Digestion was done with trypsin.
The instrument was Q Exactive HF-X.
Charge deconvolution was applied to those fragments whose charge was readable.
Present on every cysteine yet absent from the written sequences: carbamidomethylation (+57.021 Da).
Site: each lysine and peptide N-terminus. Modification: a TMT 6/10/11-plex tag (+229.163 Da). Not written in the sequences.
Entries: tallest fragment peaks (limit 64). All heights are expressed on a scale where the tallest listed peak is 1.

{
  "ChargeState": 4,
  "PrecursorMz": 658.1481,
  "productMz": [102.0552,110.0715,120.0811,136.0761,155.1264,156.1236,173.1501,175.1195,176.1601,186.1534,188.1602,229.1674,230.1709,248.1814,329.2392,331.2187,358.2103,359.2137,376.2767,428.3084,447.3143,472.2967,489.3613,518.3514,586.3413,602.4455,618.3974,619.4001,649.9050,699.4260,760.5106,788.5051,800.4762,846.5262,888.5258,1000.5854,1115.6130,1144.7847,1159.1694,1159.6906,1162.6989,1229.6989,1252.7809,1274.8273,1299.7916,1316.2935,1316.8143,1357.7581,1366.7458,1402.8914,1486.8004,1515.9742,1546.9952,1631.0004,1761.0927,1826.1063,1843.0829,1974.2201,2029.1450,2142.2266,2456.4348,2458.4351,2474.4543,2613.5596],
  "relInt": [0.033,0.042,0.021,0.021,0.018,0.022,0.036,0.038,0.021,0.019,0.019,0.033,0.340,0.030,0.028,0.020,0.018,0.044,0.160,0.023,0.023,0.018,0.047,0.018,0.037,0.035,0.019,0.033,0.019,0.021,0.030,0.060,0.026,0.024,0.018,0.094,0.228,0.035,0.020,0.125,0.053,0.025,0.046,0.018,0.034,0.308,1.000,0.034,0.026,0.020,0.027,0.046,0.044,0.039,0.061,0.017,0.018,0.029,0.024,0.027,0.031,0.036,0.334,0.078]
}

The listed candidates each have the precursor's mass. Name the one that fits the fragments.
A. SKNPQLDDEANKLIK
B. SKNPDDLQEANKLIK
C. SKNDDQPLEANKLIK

B, sequence SKNPDDLQEANKLIK. b and y ions matched to peaks: 5 for A, 7 for B and 5 for C.

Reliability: 99%
Ions assigned: 230.17 = cleaved tag | 1115.61 = b6 | 376.28 = y1 | 1000.59 = b5 | 788.51 = b3 | 489.36 = y2 | 602.45 = y3 | 1144.78 = y6 | 102.06 = imm. E | 760.51 = a3